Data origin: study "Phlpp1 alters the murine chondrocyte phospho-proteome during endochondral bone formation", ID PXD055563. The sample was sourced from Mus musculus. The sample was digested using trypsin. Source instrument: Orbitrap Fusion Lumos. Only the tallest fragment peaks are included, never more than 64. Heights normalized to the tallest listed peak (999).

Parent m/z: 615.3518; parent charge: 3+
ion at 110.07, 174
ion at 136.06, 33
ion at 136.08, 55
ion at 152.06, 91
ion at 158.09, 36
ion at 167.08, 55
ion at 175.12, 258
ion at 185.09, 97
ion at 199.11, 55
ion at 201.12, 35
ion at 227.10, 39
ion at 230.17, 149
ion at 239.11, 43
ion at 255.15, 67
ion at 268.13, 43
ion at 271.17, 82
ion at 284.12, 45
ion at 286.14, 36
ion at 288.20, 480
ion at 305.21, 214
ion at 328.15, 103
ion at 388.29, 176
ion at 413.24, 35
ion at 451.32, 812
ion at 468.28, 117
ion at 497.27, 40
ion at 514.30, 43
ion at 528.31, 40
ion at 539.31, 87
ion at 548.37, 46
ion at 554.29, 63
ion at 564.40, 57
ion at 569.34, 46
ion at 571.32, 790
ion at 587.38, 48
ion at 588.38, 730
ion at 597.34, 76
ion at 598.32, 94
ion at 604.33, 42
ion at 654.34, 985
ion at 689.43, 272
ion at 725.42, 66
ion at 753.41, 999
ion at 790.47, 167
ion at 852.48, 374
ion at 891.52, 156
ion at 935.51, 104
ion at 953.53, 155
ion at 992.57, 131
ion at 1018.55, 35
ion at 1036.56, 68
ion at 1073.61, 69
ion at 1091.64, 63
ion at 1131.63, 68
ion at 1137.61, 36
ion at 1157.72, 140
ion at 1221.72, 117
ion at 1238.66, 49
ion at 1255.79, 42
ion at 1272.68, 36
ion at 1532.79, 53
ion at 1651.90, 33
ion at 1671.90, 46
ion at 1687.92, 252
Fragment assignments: H immonium (110.07); Y immonium (136.08); internal VT (201.12); internal TH (239.11); internal ADV (286.14); intact tag (305.21); y_1 (451.32); b_1 (468.28); b_2 (539.31); y_2 (588.38); b_3 (654.34); y_3 (689.43); a_4 (725.42); b_4 (753.41); y_4 (790.47); b_5 (852.48); y_5 (891.52); b_6-H2O (935.51); b_6 (953.53); y_6 (992.57); b_7-H2O (1036.56); y_7 (1091.64); b_8-H2O (1137.61); b_9-H2O (1238.66)
Leading candidate: (tmtpro)-YADVVTTTTHK(tmtpro) (confident, 99%)
PTMs: a TMTpro tag on the N-terminus and a TMTpro tag on K11 | Formula: C70[13C]14H136N16[15N]4O25 | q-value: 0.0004 | Protein: Serine hydroxymethyltransferase, mitochondrial (Shmt2, Q9CZN7) | Precursor neutral mass: 1843.034 Da